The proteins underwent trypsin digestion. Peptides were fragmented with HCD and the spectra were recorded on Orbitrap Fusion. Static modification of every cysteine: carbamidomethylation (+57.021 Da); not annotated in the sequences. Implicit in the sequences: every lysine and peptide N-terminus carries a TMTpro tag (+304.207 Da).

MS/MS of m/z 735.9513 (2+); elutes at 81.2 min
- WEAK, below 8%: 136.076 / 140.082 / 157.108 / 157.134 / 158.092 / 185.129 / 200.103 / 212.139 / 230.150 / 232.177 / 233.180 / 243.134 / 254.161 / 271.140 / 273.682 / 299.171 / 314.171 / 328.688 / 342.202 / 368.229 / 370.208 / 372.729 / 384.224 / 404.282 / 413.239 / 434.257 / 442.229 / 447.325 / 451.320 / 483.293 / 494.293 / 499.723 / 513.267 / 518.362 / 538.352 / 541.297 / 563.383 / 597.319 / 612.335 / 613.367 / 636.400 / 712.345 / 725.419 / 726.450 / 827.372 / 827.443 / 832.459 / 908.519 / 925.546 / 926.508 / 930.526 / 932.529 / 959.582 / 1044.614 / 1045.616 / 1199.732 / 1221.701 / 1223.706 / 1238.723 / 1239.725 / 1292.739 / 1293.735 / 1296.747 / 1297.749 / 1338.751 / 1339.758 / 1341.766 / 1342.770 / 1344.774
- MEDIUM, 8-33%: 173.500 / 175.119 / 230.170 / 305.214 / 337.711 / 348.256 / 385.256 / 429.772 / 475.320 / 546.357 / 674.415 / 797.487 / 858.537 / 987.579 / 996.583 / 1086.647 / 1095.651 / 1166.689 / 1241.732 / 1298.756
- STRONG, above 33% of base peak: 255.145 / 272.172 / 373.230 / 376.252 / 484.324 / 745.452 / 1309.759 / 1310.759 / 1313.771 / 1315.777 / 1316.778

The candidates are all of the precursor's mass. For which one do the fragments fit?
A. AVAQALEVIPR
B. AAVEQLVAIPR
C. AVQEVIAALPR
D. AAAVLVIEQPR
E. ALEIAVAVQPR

A, AVAQALEVIPR. Ion types: b and y; matched: 19 for A, 9 for B, 9 for C, 5 for D and 5 for E.

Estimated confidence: high, 99%
Fragment assignments: 157.11 (y1-H2O); 158.09 (y1-NH3); 175.12 (y1); 254.16 (y2-H2O); 255.15 (y2-NH3); 271.14 (int(AQA)); 272.17 (y2); 299.17 (int(VAQ)); 305.21 (whole tag); 314.17 (int(ALE)); 342.20 (int(LEV)); 348.26 (a1); 368.23 (y3-NH3); 370.21 (int(VAQA)); 376.25 (b1); 384.22 (int(AQAL)); 385.26 (y3); 413.24 (int(ALEV)); 442.23 (int(QALE)); 447.33 (a2); 475.32 (b2); 484.32 (y4); 518.36 (a3); 546.36 (b3); 613.37 (y5); 674.42 (b4); 726.45 (y6); 745.45 (b5); 797.49 (y7); 858.54 (b6); 908.52 (y8-NH3); 925.55 (y8); 959.58 (a7); 987.58 (b7); 996.58 (y9); 1086.65 (b8); 1095.65 (y10); 1199.73 (b9)